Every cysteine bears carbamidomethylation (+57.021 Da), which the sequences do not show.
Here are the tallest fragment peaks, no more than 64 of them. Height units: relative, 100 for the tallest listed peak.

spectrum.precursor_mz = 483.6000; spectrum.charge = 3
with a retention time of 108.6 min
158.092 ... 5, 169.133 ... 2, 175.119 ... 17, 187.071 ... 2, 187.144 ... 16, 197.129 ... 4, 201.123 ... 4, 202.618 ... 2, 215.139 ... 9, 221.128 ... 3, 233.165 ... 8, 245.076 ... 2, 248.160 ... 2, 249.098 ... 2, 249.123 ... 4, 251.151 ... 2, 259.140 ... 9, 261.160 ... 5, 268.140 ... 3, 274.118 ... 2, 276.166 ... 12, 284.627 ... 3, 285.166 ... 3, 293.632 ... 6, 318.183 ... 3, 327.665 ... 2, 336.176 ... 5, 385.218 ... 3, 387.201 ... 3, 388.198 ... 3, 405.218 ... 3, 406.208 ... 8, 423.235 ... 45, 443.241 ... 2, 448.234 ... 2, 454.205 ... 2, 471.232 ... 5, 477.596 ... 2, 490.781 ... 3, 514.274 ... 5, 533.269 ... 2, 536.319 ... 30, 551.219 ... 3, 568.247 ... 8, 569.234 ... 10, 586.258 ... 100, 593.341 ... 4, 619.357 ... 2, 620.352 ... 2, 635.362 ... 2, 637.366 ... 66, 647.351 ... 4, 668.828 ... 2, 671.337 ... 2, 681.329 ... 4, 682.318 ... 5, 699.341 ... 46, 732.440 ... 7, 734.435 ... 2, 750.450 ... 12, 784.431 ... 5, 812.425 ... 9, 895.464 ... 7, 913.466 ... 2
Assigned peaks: 175.12: y1+; 276.17: y2+; 423.24: y3+; 536.32: y4+; 637.37: y5+; 750.45: y6+; 285.17: b2+; 471.23: b4+; 586.26: b5+; 293.63: b5++; 699.34: b6+; 812.43: b7+; 913.47: b8+; 158.09: y1-NH3+; 259.14: y2-NH3+; 406.21: y3-NH3+; 619.36: y5-H2O+; 732.44: y6-H2O+; 268.14: b2-NH3+; 454.21: b4-NH3+; 568.25: b5-H2O+; 569.23: b5-NH3+; 284.63: b5-H2O++; 681.33: b6-H2O+; 682.32: b6-NH3+; 895.46: b8-H2O+; 448.23: b8-H2O++; 784.43: a7+; 477.60: parent-H2O+++; 187.07: int(GE); 187.14: int(LT-CO); 197.13: int(LT-H2O); 215.14: int(LT); 221.13: int(FT-CO); 245.08: int(ED); 249.12: int(FT)
Best candidate: QRGEDILTLFTR
Chance of being right: 99%
Mods: none; Formula: C63H105N19O20; Matched intensity: 85%; Bonds covered: 9 of 11; Measured neutral mass: 1447.778 Da
Probably co-isolated: IFGSIDEVQHALDAGEVHLHTK, 5+, precursor 484.05. Ions: 248.16: y2+; 261.16: b2+; 318.18: b3+; 385.22: y3+; 635.36: y5+; 734.44: y6+

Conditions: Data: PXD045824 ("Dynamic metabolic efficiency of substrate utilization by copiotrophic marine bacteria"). Organisms in this study: Alteromonas macleodii and Ruegeria pomeroyi DSS-3. Two copiotrophic marine bacteria, Ruegeria pomeroyi DSS-3 and Alteromonas macleodii MIT1002, were grown in batch culture on glucose, acetate, or both at equal carbon equivalents. Growth, uptake, respiration and gene and protein expression were followed through the growth cycle to understand determinants of bacterial growth and carbon use efficiency. Proteomes of biological triplicates were measured by label-free LC-MS/MS. The sample: strain: DSS-3; material: cells; medium: glucose + acetate. The protease here was trypsin. The measurements were made on Orbitrap Fusion.